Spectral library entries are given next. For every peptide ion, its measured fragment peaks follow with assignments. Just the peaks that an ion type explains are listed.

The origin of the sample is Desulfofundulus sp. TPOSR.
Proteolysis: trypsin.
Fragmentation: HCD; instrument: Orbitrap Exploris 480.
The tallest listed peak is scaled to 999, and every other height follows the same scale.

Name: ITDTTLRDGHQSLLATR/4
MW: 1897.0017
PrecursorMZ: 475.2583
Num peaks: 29
101.072 145 imm. Q
110.072 161 imm. H
175.120 147 y1
187.145 309 a2
189.088 207 internal TD-CO
215.141 131 b2
216.100 70 internal QS
217.082 285 internal TD
276.168 91 y2
347.206 251 y3
385.732 196 y7-H2O++
460.289 509 y4
491.776 160 y9++
517.952 158 b14+++
523.622 300 y14+++
561.966 422 y15+++
573.375 409 y5
595.649 999 y16+++
618.833 73 y11-NH3++
627.343 96 y11++
660.406 939 y6
683.880 149 y12++
725.904 76 y13-NH3++
734.406 360 y13++
776.423 121 b14++
784.930 554 y14++
788.467 398 y7
833.936 85 y15-NH3++
842.446 212 y15++
Assignment confidence: very high, 99%

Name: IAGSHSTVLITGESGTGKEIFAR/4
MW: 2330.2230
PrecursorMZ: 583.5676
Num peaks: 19
110.072 999 imm. H
120.082 245 imm. F
157.135 255 a2
175.119 113 y1
185.130 226 b2
533.294 280 y10++
597.807 88 y11++
626.323 480 y12++
635.347 78 y5
667.844 91 y13-H2O++
676.847 838 y13++
733.373 170 y14++
735.369 142 b8-H2O
753.393 436 b8
820.460 140 y7
866.477 332 b9
978.526 105 y9
979.547 93 b10
1065.562 142 y10
Assignment confidence: very high, 99%

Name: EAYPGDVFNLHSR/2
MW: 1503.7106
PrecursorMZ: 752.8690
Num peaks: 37
102.056 35 a1
110.072 31 imm. H
120.081 51 imm. F
136.076 805 imm. Y
155.082 57 internal PG
173.093 106 a2
175.120 73 y1
183.078 62 b2-H2O
201.088 343 b2
228.135 42 internal NL
262.153 124 y2
270.110 186 internal PGD
346.140 29 b3-H2O
364.152 30 b3
369.178 100 internal PGDV
399.212 131 y3
433.172 31 internal YPGD
436.743 29 y7++
494.254 28 y8++
512.297 78 y4
516.246 29 internal PGDVF
522.767 60 y9++
562.286 51 y10-H2O++
562.780 100 y10-NH3++
571.293 999 y10++
626.338 130 y5
652.825 125 y11++
653.327 171 y11++ 13C
773.407 336 y6
872.474 212 y7
987.497 90 y8
1044.524 250 y9
1106.521 35 b10
1124.561 52 y10-NH3
1141.578 811 y10
1304.635 31 y11
1305.633 32 y11 13C
Assignment confidence: very high, 99%